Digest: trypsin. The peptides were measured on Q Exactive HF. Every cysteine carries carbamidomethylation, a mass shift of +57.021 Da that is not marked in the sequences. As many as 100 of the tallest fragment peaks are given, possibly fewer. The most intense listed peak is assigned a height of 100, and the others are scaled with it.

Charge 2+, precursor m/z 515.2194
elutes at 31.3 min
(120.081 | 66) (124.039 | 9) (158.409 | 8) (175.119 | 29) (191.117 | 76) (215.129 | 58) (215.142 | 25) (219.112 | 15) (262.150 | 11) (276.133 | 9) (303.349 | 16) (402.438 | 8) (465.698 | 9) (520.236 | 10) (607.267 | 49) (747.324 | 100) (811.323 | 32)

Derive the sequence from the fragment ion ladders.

The precursor's neutral mass is 1028.424 Da, given m/z 515.2194 and charge 2+.

y ladder as read from the C-terminus, with water plus a proton (19.018) as the base:
y1 175.119: +156.101 = R
y2 262.150: +87.031 = S
y4 520.236: +258.086 = tentatively E + E
y5 607.267: +87.031 = S
y7 811.323: +204.056 = a gap consistent with G + M(+15.99)
From the last y ion up to MH+: 218.11 = a gap consistent with A + F

b ladder (N-terminus first), start = proton (1.007):
b2 219.112: +218.105 = a gap consistent with A + F
b3 276.133: +57.021 = G

From b 276.133, y 607.267 and the neutral mass: 147.04 = M(+15.99)

Reading, N- to C-terminus: (218.105 Da)GM(+15.99)S(258.086 Da)SR (unresolved stretches are given as masses).

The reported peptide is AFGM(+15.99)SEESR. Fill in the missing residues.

The gap of 218.105 is AF, calculated 218.106.
The gap of 258.086 is EE, calculated 258.085.
Its calculated mass is 1028.423 Da, and the precursor gives 1028.424.

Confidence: near certain
Fragment ions:
| m/z | ion |
|---|---|
| 120.081 | immonium F |
| 175.119 | y1 |
| 191.117 | a2 |
| 219.112 | b2 |
| 262.150 | y2 |
| 276.133 | b3 |
| 520.236 | y4 |
| 607.267 | y5 |
| 747.324 | y7-CH4SO |
| 811.323 | y7 |